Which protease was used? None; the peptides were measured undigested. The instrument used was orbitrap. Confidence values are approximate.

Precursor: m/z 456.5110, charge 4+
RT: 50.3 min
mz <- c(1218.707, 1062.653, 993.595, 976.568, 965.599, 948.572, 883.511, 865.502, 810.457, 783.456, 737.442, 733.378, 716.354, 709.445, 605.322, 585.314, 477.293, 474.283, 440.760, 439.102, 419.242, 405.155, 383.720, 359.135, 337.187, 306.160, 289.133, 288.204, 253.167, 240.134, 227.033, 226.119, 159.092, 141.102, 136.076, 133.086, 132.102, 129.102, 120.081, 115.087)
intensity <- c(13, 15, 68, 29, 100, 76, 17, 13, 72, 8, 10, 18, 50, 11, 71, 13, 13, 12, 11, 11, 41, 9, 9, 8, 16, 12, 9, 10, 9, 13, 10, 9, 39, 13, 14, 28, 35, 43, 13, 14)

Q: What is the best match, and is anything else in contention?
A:
* KQKQNRPIPQWIRM, firm, 99%

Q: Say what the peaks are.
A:
y2 306.160
y3 419.242
y4 605.322
y5 733.378
b6 783.456
b7++ 440.760
b8 993.595
b10 1218.707
y2-NH3 289.133
y5-NH3 716.354
b2-NH3 240.134
b2-H2O++ 120.081
b6-NH3++ 383.720
b8-NH3 976.568
a8 965.599
internal PQ 226.119
imm W 159.092

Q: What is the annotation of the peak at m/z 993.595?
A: You are looking at b8 at m/z 993.595, which corresponds to the first 8 residues (KQKQNRPI), charge 1+.